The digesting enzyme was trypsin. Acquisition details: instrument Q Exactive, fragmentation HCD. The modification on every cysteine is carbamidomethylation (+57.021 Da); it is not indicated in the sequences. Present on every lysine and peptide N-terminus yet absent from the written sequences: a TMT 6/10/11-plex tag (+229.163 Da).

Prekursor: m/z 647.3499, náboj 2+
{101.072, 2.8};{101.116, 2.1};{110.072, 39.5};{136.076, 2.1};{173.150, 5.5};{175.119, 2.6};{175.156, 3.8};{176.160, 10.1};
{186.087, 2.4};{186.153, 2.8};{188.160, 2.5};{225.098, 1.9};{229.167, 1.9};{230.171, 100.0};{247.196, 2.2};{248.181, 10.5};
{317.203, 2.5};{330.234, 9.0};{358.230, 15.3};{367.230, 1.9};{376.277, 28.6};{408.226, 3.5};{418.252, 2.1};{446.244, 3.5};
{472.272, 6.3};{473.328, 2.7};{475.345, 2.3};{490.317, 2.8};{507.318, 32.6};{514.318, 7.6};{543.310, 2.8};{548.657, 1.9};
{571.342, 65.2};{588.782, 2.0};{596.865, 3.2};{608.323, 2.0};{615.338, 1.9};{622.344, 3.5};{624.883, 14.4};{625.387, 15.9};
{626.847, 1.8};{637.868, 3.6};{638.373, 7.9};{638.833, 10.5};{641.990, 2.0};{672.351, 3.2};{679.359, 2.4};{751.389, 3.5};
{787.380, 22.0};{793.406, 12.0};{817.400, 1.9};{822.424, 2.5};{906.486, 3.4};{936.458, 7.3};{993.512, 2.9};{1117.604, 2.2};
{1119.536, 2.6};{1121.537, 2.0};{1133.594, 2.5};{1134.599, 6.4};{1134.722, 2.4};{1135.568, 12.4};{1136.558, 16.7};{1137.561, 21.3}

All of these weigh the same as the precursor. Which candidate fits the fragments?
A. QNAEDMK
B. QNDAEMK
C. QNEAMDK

A, which is QNAEDMK. b and y ion matches: 10 for A, 7 for B and 7 for C.

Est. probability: 99%
Matched peaks:
y1: 376.277
y2: 507.318
y3: 622.344
y4: 751.389
y5: 822.424
b1: 358.230
b2: 472.272
b3: 543.310
b4: 672.351
b5: 787.380
a1: 330.234
p-NH3 2+: 638.833
Q immonium: 101.072
cleaved tag: 230.171